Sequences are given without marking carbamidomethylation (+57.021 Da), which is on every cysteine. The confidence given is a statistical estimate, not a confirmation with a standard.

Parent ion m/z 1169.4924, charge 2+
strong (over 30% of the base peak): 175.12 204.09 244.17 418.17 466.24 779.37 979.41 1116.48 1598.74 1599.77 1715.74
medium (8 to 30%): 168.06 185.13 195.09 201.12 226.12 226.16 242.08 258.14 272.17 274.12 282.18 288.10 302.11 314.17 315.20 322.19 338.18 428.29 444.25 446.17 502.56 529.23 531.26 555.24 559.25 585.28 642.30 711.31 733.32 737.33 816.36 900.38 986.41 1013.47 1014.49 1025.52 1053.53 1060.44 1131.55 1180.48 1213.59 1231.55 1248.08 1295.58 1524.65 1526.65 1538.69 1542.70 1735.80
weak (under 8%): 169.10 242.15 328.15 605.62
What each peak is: 244.17 y2 +PK | 315.20 y3 +A | 444.25 y4 +E | 733.32 y6 +CE | 1180.48 y9 +HYM(ox) | 446.17 b4 | 559.25 b5 +L | 1295.58 b12 | 226.16 y2-H2O | 1116.48 y9-CH4SO | 1715.74 y15-CH4SO | 242.08 b3-H2O | 418.17 a4 | 531.26 a5
Peptide matches: {"GSDWLGDQDAIHYM(ox)CEEAPK": 0.90}
Modified residues: oxidation on M14
Molecular formula: C99H144N26O36S2
Calculated monoisotopic mass: 2336.9678 Da
Mass error: +1.0 ppm
Intensity explained: 32%
Bond coverage: 8 of 19
From protein: Succinate dehydrogenase [ubiquinone] flavoprotein subunit, mitochondrial (G4LY63)
Protein's organism: Schistosoma mansoni
Order not fixed by the main ion series: G1-W4, G6-I11, Y13-M14, C15-E16, P19-K20

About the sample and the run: The sample derives from Schistosoma mansoni. Conditions of this sample: material: male posterior third (back end); time: adult, 45 days after mouse infection; sex: male. Enzyme used for proteolysis: trypsin.